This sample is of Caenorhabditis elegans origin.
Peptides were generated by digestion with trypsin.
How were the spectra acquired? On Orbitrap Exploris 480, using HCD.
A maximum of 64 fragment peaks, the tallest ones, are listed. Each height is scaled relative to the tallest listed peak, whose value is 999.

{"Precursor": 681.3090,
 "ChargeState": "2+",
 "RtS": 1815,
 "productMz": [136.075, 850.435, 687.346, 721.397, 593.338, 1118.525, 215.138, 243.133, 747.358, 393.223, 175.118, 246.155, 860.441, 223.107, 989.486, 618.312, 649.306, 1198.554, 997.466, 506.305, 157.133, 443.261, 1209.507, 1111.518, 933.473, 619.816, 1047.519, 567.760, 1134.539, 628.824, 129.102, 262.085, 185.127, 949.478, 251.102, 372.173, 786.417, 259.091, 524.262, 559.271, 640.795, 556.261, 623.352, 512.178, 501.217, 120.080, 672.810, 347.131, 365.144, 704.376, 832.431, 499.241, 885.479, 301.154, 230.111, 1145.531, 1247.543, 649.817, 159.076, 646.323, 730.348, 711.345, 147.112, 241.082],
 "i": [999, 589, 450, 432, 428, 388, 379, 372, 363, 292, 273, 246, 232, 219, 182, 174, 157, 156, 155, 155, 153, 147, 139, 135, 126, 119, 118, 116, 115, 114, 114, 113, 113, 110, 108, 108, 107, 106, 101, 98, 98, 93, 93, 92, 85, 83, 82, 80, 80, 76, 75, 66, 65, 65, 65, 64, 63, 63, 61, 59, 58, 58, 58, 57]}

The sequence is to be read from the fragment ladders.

The neutral mass of the precursor (m/z 681.3090, 2+) is 1360.603 Da.

y series | from C-terminus | start H2O + H+ (19.018):
y1 175.118: +156.100 = R
y2 246.155: +71.037 = A
y3 393.223: +147.068 = F
y4 506.305: +113.082 = L/I
y5 593.338: +87.033 = S
y6 721.397: +128.059 = Q
y7 850.435: +129.038 = E
y8 997.466: +147.031 = M(+15.99)
y9 1111.518: +114.052 = N
y10 1198.554: +87.036 = S
The last y ion falls 163.06 short of MH+, which corresponds to Y

b series (read from the N-terminus; start 1.007, a proton):
b2 251.102: +250.095 = a gap, perhaps S + Y
b3 365.144: +114.042 = N
b4 512.178: +147.034 = M(+15.99)

The match is YSNM[Oxidation]EQSLFAR (calculated mass 1360.608 Da). The masses do not tell L from I, so that choice is not read from the ladders.

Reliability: firm, 99%
Fragment assignments: 175.118: y1 | 246.155: y2 | 393.223: y3 | 506.305: y4 | 593.338: y5 | 721.397: y6 | 850.435: y7 | 997.466: y8 | 499.241: y8^2 | 1111.518: y9 | 556.261: y9^2 | 1198.554: y10 | 251.102: b2 | 365.144: b3 | 512.178: b4 | 704.376: y6-NH3 | 832.431: y7-H2O | 933.473: y8-CH4SO | 1047.519: y9-CH4SO | 524.262: y9-CH4SO^2 | 347.131: b3-H2O | 223.107: a2 | 649.306: parent-CH4SO^2 | 262.085: int. NM[Oxidation] | 120.080: imm F | 136.075: imm Y